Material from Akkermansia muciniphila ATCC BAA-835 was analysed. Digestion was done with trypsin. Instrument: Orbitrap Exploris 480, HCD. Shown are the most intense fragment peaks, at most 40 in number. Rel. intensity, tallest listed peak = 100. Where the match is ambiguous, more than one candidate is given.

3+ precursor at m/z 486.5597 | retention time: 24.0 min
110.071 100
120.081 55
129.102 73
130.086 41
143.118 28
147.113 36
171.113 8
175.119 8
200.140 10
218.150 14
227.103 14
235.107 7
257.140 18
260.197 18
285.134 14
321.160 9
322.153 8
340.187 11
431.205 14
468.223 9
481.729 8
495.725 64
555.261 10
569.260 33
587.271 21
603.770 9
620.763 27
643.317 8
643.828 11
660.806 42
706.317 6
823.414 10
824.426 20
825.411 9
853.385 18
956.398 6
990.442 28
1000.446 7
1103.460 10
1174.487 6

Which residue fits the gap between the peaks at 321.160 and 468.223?
With a residue mass of 147.068, phenylalanine (F) matches the gap of 147.063.

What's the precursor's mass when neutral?
1456.657 Da, which is the difference m/z − 1.00728 multiplied by 3.

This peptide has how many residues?
12 residues.

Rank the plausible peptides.
HFSRDFAEFCAK
Conf.: 99%

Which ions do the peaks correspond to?
110.071: Imm-H | 120.081: Imm-F | 129.102: y1-H2O | 130.086: y1-NH3 | 147.113: y1 | 200.140: y2-H2O | 218.150: y2 | 235.107: FS internal | 257.140: a2 | 285.134: b2 | 321.160: y3 | 322.153: b5^2 | 431.205: b7^2 | 468.223: y4 | 495.725: b8^2 | 569.260: b9^2 | 587.271: y10^2 | 620.763: b10^2 | 660.806: y11^2 | 990.442: b8